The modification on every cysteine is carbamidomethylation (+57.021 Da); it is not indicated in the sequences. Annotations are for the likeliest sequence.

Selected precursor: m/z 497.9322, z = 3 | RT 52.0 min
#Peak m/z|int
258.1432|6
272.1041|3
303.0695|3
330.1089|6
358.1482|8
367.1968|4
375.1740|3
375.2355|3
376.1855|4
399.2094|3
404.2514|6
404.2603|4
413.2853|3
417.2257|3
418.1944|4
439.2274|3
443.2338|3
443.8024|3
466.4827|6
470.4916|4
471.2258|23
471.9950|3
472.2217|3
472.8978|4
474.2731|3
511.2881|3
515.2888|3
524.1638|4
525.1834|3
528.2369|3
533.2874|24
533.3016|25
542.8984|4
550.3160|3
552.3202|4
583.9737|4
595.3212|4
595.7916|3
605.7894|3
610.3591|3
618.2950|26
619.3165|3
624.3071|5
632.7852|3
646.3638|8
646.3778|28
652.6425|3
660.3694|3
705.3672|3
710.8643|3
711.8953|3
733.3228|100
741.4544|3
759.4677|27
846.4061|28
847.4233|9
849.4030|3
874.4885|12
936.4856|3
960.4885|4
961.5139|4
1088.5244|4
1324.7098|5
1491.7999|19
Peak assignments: 404.2514 is y3; 533.2874 is y4; 646.3778 is y5; 759.4677 is y6; 874.4885 is y7; 511.2881 is y8++; 358.1482 is b3; 471.2258 is b4; 618.2950 is b5; 733.3228 is b6; 846.4061 is b7; 1088.5244 is b9; 258.1432 is y2-H2O; 515.2888 is y4-H2O; 741.4544 is y6-H2O; 443.2338 is a4; 376.1855 is int(IFD)
Interpretation: M[Oxidation]D[Dehydrated]IIFDLIEKEK - 0.85
Modifications: oxidation on M1 and dehydration on D2 | Chemical formula: C68H110N14O21S | Matched intensity: 59% | Source protein: Serine hydroxymethyltransferase (glyA, A0A3M7LB75) | Protein positions: 1-12 | Taxon: Chryseobacterium nematophagum | Measured neutral mass: 1490.775 Da

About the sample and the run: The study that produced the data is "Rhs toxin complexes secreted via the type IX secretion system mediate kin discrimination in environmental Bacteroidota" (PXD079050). Material from Chryseobacterium nematophagum was analysed. Conditions of this sample: material: culture supernatant (secreted proteins); time: overnight culture; extract: TCA precipitation. Peptides were produced with trypsin as the protease. Instrument: timsTOF HT.